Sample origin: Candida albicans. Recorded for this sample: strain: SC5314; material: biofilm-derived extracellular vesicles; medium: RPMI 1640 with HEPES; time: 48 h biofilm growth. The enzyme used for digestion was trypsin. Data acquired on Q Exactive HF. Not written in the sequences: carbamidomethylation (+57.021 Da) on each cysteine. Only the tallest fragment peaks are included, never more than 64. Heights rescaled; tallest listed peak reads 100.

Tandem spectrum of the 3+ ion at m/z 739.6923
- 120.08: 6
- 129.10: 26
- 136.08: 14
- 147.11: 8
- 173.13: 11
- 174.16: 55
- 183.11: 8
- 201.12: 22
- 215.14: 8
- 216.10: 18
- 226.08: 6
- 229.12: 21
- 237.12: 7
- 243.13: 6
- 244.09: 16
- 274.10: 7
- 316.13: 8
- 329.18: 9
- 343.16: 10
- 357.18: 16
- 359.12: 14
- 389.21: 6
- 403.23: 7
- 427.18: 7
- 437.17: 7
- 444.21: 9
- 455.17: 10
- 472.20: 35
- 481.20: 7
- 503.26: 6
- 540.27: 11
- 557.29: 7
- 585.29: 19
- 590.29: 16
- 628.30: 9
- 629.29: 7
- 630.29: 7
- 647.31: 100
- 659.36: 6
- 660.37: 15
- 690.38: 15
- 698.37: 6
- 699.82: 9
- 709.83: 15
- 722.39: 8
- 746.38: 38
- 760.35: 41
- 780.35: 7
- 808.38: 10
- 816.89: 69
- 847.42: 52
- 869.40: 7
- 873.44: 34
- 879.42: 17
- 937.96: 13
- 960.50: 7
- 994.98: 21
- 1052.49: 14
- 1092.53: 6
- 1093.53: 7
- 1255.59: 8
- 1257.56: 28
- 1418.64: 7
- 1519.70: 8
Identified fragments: y1 +K = 147.11, y3 +NQ = 389.21, y4 +N = 503.26, y5 +S = 590.29, y6 +G = 647.31, y7 +V = 746.38, y8 +T = 847.42, y9 +I = 960.50, y12 +SAD[Cation:Na] = 1255.59, y12++ = 628.30, y13 +Y = 1418.64, y13++ = 709.83, y14 +T = 1519.70, y14++ = 760.35, y15++ +I = 816.89, y16++ +I = 873.44, y17++ +E = 937.96, y18++ +N = 994.98, y19++ +D = 1052.49, b2 +LD = 229.12, b3 +N = 343.16, b4 +E = 472.20, b5 +I = 585.29, b6 +I = 698.37, b11 = 1257.56, y1-H2O = 129.10, y6-NH3 = 630.29, y15-NH3++ = 808.38, b4-NH3 = 455.17, a2 = 201.12, a4 = 444.21, a5 = 557.29, int IT = 215.14, int NE-CO = 216.10, int NE-H2O = 226.08, int EI = 243.13, int NE = 244.09, int NEI = 357.18, int DNE = 359.12, imm. Y = 136.08
Proposed peptide: LDNEIITYSADITVGSNNQK and a sodium ion in place of a proton (+21.982 Da), position not fixed by the fragments
Estimated confidence: 0.90
Precursor neutral mass: 2216.055 Da